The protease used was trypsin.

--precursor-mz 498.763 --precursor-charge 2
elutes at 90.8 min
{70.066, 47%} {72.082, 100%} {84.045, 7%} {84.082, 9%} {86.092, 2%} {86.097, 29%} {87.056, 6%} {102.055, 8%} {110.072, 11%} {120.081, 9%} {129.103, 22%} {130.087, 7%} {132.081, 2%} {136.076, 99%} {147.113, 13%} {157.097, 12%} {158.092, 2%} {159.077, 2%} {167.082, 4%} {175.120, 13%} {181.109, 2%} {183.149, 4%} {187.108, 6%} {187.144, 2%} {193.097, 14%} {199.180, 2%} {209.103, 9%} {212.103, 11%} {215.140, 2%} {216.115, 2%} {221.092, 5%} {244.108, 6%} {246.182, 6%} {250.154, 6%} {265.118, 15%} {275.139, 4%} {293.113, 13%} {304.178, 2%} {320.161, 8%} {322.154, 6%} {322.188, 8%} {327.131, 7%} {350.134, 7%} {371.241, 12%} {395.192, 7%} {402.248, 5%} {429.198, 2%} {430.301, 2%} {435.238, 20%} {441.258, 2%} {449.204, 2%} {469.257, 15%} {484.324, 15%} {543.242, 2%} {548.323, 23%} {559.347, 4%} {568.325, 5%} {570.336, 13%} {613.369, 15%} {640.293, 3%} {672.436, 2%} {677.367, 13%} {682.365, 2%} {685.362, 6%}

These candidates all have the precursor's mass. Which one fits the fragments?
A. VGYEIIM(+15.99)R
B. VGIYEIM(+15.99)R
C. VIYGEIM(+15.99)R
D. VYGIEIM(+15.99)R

VGYEIIM(+15.99)R, listed as A.

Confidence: 99%
Peak identities:
* 175.120 = y1 +R
* 322.154 = y2 +M(+15.99)
* 435.238 = y3 +I
* 548.323 = y4 +I
* 677.367 = y5 +E
* 157.097 = b2 +VG
* 320.161 = b3 +Y
* 449.204 = b4 +E
* 158.092 = y1-NH3
* 371.241 = y3-CH4SO
* 484.324 = y4-CH4SO
* 613.369 = y5-CH4SO
* 129.103 = a2
* 193.097 = int(GY-CO)
* 221.092 = int(GY)
* 265.118 = int(YE-CO)
* 293.113 = int(YE)
* 350.134 = int(GYE)
* 72.082 = immonium V
* 84.045 = immonium E-H2O
* 86.097 = immonium L/I
* 102.055 = immonium E
* 136.076 = immonium Y
Likely co-fragmented peptide: HAIFVNEDAPNLR, 3+, precursor 499.26. Ions: b2 209.103, b3 322.188, y3 402.248, b4 469.257, b5 568.325, y5 570.336, b6 682.365, y6 685.362